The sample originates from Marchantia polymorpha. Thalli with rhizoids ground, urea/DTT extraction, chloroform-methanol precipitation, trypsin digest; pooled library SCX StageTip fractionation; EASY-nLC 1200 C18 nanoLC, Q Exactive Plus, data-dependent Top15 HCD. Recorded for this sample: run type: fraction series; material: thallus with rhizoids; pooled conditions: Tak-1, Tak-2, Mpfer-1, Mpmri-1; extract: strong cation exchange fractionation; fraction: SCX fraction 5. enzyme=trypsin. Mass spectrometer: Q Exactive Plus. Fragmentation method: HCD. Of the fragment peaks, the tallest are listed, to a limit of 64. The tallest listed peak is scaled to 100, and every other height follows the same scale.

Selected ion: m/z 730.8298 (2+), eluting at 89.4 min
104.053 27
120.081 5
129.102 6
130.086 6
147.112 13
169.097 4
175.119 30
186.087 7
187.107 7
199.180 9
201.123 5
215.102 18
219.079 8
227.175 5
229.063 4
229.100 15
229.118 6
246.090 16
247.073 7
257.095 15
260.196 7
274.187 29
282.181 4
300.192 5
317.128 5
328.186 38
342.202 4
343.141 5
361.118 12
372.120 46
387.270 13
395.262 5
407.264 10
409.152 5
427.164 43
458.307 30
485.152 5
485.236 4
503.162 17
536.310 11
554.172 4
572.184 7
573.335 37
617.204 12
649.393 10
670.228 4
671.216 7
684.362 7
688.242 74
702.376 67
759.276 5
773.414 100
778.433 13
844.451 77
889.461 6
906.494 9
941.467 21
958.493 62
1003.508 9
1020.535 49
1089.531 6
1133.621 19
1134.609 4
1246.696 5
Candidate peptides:
1) C[Pyro-carbamidomethyl]LDMNAAEDAIVR: medium
Precursor neutral mass: 1459.645 Da
Peak labels:
  773.414 y7
  844.451 y8
  688.242 b6
  702.376 y6
  958.493 y9
  372.120 b3
  573.335 y5
  458.307 y4
  175.119 y1
  274.187 y2
  104.053 immonium M
  941.467 y9-NH3
  503.162 b4
  246.090 internal MN
  257.095 b2
  229.100 a2
  387.270 y3
  361.118 internal DMN
  617.204 b5
  219.079 internal DM-CO
  671.216 b6-NH3
  186.087 internal NA
  684.362 y6-H2O
  247.073 internal DM
  229.118 internal LD
  1089.531 y10
  201.123 internal LD-CO
  317.128 internal MNA
  759.276 b7
  485.152 b4-H2O
  670.228 b6-H2O